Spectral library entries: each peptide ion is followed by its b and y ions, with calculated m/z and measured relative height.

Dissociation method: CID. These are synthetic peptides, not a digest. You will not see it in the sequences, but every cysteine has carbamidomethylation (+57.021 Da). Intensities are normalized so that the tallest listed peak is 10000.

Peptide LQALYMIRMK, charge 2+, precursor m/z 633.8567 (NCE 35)
mass:242.150, height:3369, assignment:b2 / mass:278.153, height:760, assignment:y2 / mass:313.187, height:4600, assignment:b3
mass:421.225, height:327, assignment:y6(2+) / mass:426.271, height:920, assignment:b4 / mass:434.254, height:2759, assignment:y3
mass:477.767, height:482, assignment:y7(2+) / mass:495.284, height:620, assignment:b8(2+) / mass:513.285, height:2791, assignment:y8(2+)
mass:547.338, height:2668, assignment:y4 / mass:577.315, height:4636, assignment:y9(2+) / mass:589.334, height:1067, assignment:b5
mass:678.379, height:4912, assignment:y5 / mass:720.375, height:612, assignment:b6 / mass:833.459, height:316, assignment:b7
mass:841.442, height:9966, assignment:y6 / mass:954.526, height:3909, assignment:y7 / mass:989.560, height:2351, assignment:b8
mass:1025.563, height:10000, assignment:y8 / mass:1120.601, height:1251, assignment:b9 / mass:1153.622, height:80, assignment:y9

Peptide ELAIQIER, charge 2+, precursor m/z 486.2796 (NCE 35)
mass:175.119, height:455, assignment:y1 / mass:243.134, height:570, assignment:b2 / mass:273.156, height:29, assignment:y4(2+)
mass:304.162, height:2235, assignment:y2 / mass:314.171, height:346, assignment:b3 / mass:329.698, height:581, assignment:y5(2+)
mass:365.216, height:720, assignment:y6(2+) / mass:417.246, height:2871, assignment:y3 / mass:427.255, height:386, assignment:b4
mass:545.304, height:10000, assignment:y4 / mass:555.314, height:141, assignment:b5 / mass:658.388, height:1371, assignment:y5
mass:668.398, height:172, assignment:b6 / mass:729.425, height:1704, assignment:y6 / mass:797.440, height:175, assignment:b7
mass:842.509, height:7, assignment:y7

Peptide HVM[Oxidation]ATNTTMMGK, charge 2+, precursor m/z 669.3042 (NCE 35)
mass:204.134, height:442, assignment:y2 / mass:237.135, height:3867, assignment:b2 / mass:335.175, height:1268, assignment:y3
mass:384.170, height:200, assignment:b3 / mass:386.176, height:747, assignment:b7(2+) / mass:436.700, height:71, assignment:b8(2+)
mass:442.204, height:53, assignment:y8(2+) / mass:455.207, height:373, assignment:b4 / mass:466.215, height:538, assignment:y4
mass:502.220, height:164, assignment:b9(2+) / mass:551.240, height:268, assignment:y10(2+) / mass:556.255, height:539, assignment:b5
mass:567.263, height:1002, assignment:y5 / mass:596.251, height:1348, assignment:b11(2+) / mass:600.775, height:801, assignment:y11(2+)
mass:771.345, height:495, assignment:b7 / mass:782.354, height:403, assignment:y7 / mass:872.393, height:382, assignment:b8
mass:883.401, height:1032, assignment:y8 / mass:954.438, height:2134, assignment:y9 / mass:1003.434, height:1292, assignment:b9
mass:1101.474, height:10000, assignment:y10 / mass:1134.474, height:897, assignment:b10 / mass:1191.495, height:930, assignment:b11
mass:1200.542, height:1129, assignment:y11

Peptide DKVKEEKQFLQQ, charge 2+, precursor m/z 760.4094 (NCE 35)
mass:244.129, height:300, assignment:b2 / mass:275.135, height:325, assignment:y2 / mass:343.198, height:826, assignment:b3
mass:365.193, height:9, assignment:b6(2+) / mass:388.219, height:253, assignment:y3 / mass:396.224, height:15, assignment:y6(2+)
mass:429.240, height:16, assignment:b7(2+) / mass:471.293, height:425, assignment:b4 / mass:493.269, height:78, assignment:b8(2+)
mass:525.267, height:31, assignment:y8(2+) / mass:535.287, height:428, assignment:y4 / mass:566.803, height:147, assignment:b9(2+)
mass:589.314, height:433, assignment:y9(2+) / mass:600.335, height:496, assignment:b5 / mass:623.346, height:571, assignment:b10(2+)
mass:638.848, height:1256, assignment:y10(2+) / mass:663.346, height:523, assignment:y5 / mass:687.375, height:10000, assignment:b11(2+)
mass:702.896, height:4421, assignment:y11(2+) / mass:729.378, height:1152, assignment:b6 / mass:791.441, height:1155, assignment:y6
mass:857.473, height:1147, assignment:b7 / mass:920.484, height:1434, assignment:y7 / mass:985.531, height:832, assignment:b8
mass:1049.526, height:1808, assignment:y8 / mass:1132.600, height:1238, assignment:b9 / mass:1177.621, height:1688, assignment:y9
mass:1245.684, height:2583, assignment:b10 / mass:1276.690, height:516, assignment:y10 / mass:1373.742, height:455, assignment:b11

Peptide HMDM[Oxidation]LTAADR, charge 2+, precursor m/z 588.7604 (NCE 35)
mass:175.119, height:792, assignment:y1 / mass:267.138, height:32, assignment:y5(2+) / mass:269.107, height:5156, assignment:b2
mass:290.146, height:199, assignment:y2 / mass:361.183, height:523, assignment:y3 / mass:384.134, height:1748, assignment:b3
mass:397.197, height:212, assignment:y7(2+) / mass:432.220, height:1235, assignment:y4 / mass:444.191, height:58, assignment:b8(2+)
mass:501.705, height:399, assignment:b9(2+) / mass:520.231, height:1187, assignment:y9(2+) / mass:531.169, height:720, assignment:b4
mass:533.268, height:2854, assignment:y5 / mass:644.253, height:1069, assignment:b5 / mass:646.352, height:1499, assignment:y6
mass:745.301, height:891, assignment:b6 / mass:793.387, height:2588, assignment:y7 / mass:816.338, height:372, assignment:b7
mass:887.375, height:578, assignment:b8 / mass:908.414, height:10000, assignment:y8 / mass:1002.402, height:2549, assignment:b9
mass:1039.455, height:3904, assignment:y9

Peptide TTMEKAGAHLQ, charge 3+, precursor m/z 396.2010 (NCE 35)
mass:147.076, height:354, assignment:y1 / mass:199.113, height:9, assignment:y3(2+) / mass:203.103, height:1375, assignment:b2
mass:260.160, height:231, assignment:y2 / mass:263.143, height:54, assignment:y5(2+) / mass:296.144, height:59, assignment:b5(2+)
mass:298.661, height:376, assignment:y6(2+) / mass:331.663, height:353, assignment:b6(2+) / mass:334.143, height:37, assignment:b3
mass:360.173, height:98, assignment:b7(2+) / mass:362.709, height:382, assignment:y7(2+) / mass:395.692, height:10, assignment:b8(2+)
mass:397.219, height:9, assignment:y3 / mass:427.230, height:764, assignment:y8(2+) / mass:463.186, height:94, assignment:b4
mass:464.221, height:218, assignment:b9(2+) / mass:468.257, height:72, assignment:y4 / mass:492.750, height:10000, assignment:y9(2+)
mass:520.763, height:717, assignment:b10(2+) / mass:525.278, height:368, assignment:y5 / mass:543.274, height:2346, assignment:y10(2+)
mass:591.281, height:62, assignment:b5 / mass:596.315, height:212, assignment:y6 / mass:662.318, height:23, assignment:b6
mass:719.339, height:8, assignment:b7 / mass:724.410, height:66, assignment:y7 / mass:790.376, height:1, assignment:b8
mass:853.453, height:24, assignment:y8 / mass:927.435, height:4, assignment:b9

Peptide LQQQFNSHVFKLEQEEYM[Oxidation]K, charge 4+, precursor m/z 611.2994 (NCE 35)
mass:242.150, height:7271, assignment:b2 / mass:293.631, height:52, assignment:y4(2+) / mass:294.148, height:177, assignment:y2
mass:358.152, height:62, assignment:y5(2+) / mass:370.208, height:1005, assignment:b3 / mass:405.197, height:90, assignment:y9(3+)
mass:422.181, height:277, assignment:y6(2+) / mass:453.239, height:179, assignment:b11(3+) / mass:454.220, height:13, assignment:y10(3+)
mass:457.212, height:677, assignment:y3 / mass:487.243, height:161, assignment:y11(3+) / mass:490.933, height:229, assignment:b12(3+)
mass:498.267, height:570, assignment:b4 / mass:532.929, height:1083, assignment:y12(3+) / mass:533.947, height:515, assignment:b13(3+)
mass:541.773, height:681, assignment:b9(2+) / mass:561.940, height:958, assignment:y13(3+) / mass:576.634, height:309, assignment:b14(3+)
mass:586.254, height:1033, assignment:y4 / mass:599.954, height:1394, assignment:y14(3+) / mass:619.648, height:125, assignment:b15(3+)
mass:645.336, height:307, assignment:b5 / mass:648.977, height:7900, assignment:y15(3+) / mass:662.662, height:565, assignment:b16(3+)
mass:679.354, height:577, assignment:b11(2+) / mass:680.826, height:2043, assignment:y10(2+) / mass:691.663, height:8267, assignment:y16(3+)
mass:715.297, height:805, assignment:y5 / mass:734.349, height:10000, assignment:y17(3+) / mass:735.896, height:1323, assignment:b12(2+)
mass:759.378, height:131, assignment:b6 / mass:777.035, height:3049, assignment:y18(3+) / mass:800.418, height:955, assignment:b13(2+)
mass:842.406, height:990, assignment:y13(2+) / mass:843.355, height:1152, assignment:y6 / mass:846.410, height:146, assignment:b7
mass:864.447, height:376, assignment:b14(2+) / mass:928.968, height:289, assignment:b15(2+) / mass:972.962, height:1797, assignment:y15(2+)
mass:983.469, height:26, assignment:b8 / mass:1082.538, height:83, assignment:b9 / mass:1085.482, height:543, assignment:y8
mass:1213.577, height:51, assignment:y9 / mass:1229.606, height:67, assignment:b10

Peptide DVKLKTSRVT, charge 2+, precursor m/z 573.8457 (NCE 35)
mass:215.103, height:260, assignment:b2 / mass:219.134, height:150, assignment:y2 / mass:282.161, height:41, assignment:y5(2+)
mass:343.198, height:660, assignment:b3 / mass:343.216, height:660, assignment:b6(2+) / mass:346.208, height:481, assignment:y6(2+)
mass:375.235, height:474, assignment:y3 / mass:402.751, height:345, assignment:y7(2+) / mass:456.282, height:3247, assignment:b4
mass:462.267, height:991, assignment:y4 / mass:464.782, height:1653, assignment:b8(2+) / mass:466.798, height:5093, assignment:y8(2+)
mass:514.317, height:10000, assignment:b9(2+) / mass:516.332, height:7344, assignment:y9(2+) / mass:563.315, height:3738, assignment:y5
mass:584.377, height:528, assignment:b5 / mass:685.424, height:893, assignment:b6 / mass:691.410, height:5039, assignment:y6
mass:772.456, height:1048, assignment:b7 / mass:804.494, height:4111, assignment:y7 / mass:928.557, height:159, assignment:b8
mass:932.589, height:430, assignment:y8 / mass:1027.626, height:1643, assignment:b9 / mass:1031.657, height:14, assignment:y9